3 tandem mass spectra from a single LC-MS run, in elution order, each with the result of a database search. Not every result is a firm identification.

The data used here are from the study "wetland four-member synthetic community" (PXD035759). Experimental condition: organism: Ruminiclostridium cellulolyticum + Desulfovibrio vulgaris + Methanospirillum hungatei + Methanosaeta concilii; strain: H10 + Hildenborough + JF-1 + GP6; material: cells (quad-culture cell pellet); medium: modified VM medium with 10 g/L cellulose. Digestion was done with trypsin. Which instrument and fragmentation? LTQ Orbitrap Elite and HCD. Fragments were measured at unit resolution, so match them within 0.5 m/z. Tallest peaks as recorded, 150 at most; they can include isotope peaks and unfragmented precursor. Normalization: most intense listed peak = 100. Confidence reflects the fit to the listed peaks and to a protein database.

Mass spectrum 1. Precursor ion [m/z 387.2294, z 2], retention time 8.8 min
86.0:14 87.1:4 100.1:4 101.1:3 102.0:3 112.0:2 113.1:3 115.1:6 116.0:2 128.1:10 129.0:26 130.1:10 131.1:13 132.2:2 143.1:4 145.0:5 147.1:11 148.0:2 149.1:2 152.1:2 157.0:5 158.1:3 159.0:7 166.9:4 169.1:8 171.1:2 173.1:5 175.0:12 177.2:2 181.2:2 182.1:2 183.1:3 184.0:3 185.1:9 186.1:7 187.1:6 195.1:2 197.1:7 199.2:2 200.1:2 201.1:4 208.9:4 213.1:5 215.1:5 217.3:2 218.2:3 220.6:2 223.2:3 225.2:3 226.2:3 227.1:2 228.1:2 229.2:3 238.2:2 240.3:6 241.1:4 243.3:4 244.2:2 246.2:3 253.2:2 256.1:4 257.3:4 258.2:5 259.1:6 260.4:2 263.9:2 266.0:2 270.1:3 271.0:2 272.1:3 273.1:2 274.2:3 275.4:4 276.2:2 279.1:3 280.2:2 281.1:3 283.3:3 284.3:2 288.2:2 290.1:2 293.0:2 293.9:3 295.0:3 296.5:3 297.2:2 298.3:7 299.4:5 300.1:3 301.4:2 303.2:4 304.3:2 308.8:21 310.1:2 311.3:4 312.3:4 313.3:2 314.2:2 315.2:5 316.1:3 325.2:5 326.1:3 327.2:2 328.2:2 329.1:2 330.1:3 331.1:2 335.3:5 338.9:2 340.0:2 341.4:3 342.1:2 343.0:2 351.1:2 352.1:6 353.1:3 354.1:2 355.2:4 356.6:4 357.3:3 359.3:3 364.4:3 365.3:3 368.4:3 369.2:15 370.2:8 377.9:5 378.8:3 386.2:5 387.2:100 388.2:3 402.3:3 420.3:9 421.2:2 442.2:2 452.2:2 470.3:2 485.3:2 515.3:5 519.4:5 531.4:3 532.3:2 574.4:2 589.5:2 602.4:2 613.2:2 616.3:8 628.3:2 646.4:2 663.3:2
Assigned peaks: no assignments
ID: none found

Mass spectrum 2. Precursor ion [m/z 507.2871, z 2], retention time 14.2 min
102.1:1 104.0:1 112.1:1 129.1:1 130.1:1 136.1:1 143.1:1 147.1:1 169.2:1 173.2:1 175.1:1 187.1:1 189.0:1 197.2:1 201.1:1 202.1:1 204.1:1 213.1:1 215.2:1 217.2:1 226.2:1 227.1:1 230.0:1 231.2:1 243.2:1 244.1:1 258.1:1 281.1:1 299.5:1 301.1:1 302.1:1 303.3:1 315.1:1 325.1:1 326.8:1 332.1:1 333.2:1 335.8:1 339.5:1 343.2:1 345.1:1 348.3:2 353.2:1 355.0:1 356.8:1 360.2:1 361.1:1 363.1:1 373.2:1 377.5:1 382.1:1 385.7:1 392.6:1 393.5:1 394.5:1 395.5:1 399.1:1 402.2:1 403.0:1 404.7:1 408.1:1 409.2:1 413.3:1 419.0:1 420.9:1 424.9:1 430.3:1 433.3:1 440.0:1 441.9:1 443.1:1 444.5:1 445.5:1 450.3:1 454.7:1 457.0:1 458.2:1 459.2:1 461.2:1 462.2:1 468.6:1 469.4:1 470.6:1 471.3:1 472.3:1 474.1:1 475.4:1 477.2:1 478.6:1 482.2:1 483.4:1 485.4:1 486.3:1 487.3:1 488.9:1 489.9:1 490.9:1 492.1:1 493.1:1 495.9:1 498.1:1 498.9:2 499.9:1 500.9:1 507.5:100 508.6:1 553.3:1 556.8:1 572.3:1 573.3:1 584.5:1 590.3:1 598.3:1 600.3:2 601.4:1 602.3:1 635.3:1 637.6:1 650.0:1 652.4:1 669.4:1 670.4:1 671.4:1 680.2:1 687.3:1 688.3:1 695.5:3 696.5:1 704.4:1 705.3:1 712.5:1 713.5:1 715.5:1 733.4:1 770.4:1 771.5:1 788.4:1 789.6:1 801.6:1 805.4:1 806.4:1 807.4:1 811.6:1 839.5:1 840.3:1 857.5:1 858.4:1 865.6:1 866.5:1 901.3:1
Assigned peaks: 175.1 y1, 360.2 y3, 712.5 y6, 356.8 y6++, 189.0 b2, 302.1 b3, 399.1 b4, 839.5 b8, 840.3 b8 M+1
ID: MGLPVRGQR
Confidence: 95%
Chemical formula: C42H76N16O11S
Precursor error: -0.4 ppm
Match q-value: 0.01

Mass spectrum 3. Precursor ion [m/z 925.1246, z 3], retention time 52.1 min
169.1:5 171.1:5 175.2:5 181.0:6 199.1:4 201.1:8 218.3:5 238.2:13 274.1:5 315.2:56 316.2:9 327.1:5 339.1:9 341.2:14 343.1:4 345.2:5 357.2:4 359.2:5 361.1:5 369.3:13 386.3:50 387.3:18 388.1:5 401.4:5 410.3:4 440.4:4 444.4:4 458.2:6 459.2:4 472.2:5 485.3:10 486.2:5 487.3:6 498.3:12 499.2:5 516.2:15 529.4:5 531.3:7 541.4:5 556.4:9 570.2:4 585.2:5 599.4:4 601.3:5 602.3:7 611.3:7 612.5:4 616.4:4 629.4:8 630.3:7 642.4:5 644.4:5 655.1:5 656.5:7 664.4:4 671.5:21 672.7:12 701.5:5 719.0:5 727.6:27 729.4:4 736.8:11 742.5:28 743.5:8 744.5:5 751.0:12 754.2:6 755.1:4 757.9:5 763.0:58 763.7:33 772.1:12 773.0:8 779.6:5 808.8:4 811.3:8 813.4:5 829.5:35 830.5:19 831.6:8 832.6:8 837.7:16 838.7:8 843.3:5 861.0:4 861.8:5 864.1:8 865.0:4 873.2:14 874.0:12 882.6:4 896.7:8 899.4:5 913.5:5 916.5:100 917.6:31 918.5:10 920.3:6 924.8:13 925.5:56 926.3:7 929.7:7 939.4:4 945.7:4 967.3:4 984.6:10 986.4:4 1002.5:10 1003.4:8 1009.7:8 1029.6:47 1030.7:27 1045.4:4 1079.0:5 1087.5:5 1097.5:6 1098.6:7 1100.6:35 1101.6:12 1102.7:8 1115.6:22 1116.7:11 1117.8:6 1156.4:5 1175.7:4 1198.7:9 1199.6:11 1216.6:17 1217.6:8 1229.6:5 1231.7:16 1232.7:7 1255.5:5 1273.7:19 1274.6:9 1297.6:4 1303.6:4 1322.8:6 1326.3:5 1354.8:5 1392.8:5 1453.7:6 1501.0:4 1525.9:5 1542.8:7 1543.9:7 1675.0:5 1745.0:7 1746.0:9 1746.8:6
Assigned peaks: no assignments
ID: not identified